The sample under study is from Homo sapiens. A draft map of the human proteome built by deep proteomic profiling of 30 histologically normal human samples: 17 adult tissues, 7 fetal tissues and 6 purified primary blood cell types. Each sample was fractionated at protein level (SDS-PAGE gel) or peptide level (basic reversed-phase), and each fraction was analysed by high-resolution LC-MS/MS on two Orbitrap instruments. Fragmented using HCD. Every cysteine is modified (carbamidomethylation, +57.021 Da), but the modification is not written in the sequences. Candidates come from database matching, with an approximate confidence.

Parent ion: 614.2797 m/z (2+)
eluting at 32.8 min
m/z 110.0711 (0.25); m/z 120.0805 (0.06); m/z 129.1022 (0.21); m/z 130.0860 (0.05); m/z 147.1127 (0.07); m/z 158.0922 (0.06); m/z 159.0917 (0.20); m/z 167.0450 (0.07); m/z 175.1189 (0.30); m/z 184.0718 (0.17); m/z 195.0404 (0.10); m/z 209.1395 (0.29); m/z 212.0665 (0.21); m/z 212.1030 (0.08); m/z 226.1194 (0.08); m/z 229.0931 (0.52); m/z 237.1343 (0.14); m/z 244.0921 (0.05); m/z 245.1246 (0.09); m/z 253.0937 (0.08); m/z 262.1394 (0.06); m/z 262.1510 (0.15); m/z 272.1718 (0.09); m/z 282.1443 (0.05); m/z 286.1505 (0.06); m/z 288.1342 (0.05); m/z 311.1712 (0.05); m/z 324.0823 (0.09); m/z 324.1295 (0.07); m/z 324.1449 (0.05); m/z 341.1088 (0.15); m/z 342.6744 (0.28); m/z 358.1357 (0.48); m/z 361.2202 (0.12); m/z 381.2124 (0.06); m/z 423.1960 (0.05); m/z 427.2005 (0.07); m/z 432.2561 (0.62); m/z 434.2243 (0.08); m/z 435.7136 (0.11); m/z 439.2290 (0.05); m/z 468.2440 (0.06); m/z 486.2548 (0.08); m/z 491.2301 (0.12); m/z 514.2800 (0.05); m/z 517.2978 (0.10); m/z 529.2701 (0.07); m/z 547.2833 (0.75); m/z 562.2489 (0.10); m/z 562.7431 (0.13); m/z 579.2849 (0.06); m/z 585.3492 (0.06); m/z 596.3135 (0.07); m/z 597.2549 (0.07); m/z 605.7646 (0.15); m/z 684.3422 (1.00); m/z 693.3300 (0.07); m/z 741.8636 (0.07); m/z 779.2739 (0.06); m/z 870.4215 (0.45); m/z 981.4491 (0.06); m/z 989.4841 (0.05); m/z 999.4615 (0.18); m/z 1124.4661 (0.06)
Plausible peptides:
1. NNEWHDAVSR | 99%
Monoisotopic mass: 1226.5428 Da
Error: +1.6 ppm
Share of listed intensity explained: 69%
Taxon: Homo sapiens
Order not fixed by the main ion series: none
Interpreted peaks: 110.0711 -> imm(H), 158.0922 -> y(1)-NH3, 159.0917 -> imm(W), 175.1189 -> y(1), 212.0665 -> b(2)-NH3, 229.0931 -> b(2), 244.0921 -> int(NE), 245.1246 -> y(2)-NH3, 253.0937 -> int(HD), 262.1510 -> y(2), 324.1295 -> int(HDA), 324.1449 -> int(WH), 341.1088 -> b(3)-NH3, 342.6744 -> y(6) 2+, 358.1357 -> b(3), 361.2202 -> y(3), 423.1960 -> int(HDAV), 427.2005 -> y(7)-NH3 2+, 432.2561 -> y(4), 435.7136 -> y(7) 2+, 491.2301 -> y(8)-H2O 2+, 529.2701 -> y(5)-H2O, 547.2833 -> y(5), 605.7646 -> precursor-NH3 2+, 684.3422 -> y(6), 779.2739 -> b(6)-NH3, 870.4215 -> y(7), 981.4491 -> y(8)-H2O, 999.4615 -> y(8)